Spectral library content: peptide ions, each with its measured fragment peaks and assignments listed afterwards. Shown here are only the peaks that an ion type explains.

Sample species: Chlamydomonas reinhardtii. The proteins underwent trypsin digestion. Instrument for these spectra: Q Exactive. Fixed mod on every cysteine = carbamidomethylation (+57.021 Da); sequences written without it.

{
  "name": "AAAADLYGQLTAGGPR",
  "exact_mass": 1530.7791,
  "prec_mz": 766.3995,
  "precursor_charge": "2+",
  "data": [[369.19, 0.078, "y4-NH3"], [400.18, 0.174, "b5"], [457.25, 0.119, "y5"], [463.21, 0.048, "ADLY internal"], [558.30, 0.260, "y6"], [671.38, 0.245, "y7"], [799.45, 0.244, "y8"], [856.46, 1.000, "y9"], [861.41, 0.036, "b9"], [1001.50, 0.068, "y10-H2O"], [1019.53, 0.499, "y10"], [1132.61, 0.140, "y11"], [1318.66, 0.055, "y13"]]
}
Probability correct: 99%

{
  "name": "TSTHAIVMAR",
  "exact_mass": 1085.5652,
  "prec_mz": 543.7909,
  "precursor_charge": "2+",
  "data": [[399.23, 1.000, "y7++"], [427.20, 0.806, "b4"], [459.25, 0.213, "y4-NH3"], [480.22, 0.193, "b5-H2O"], [498.23, 0.129, "b5"], [589.35, 0.478, "y5"], [611.32, 0.237, "b6"], [710.39, 0.325, "b7"], [797.45, 0.193, "y7"], [898.49, 0.386, "y8"]]
}
Probability correct: 99%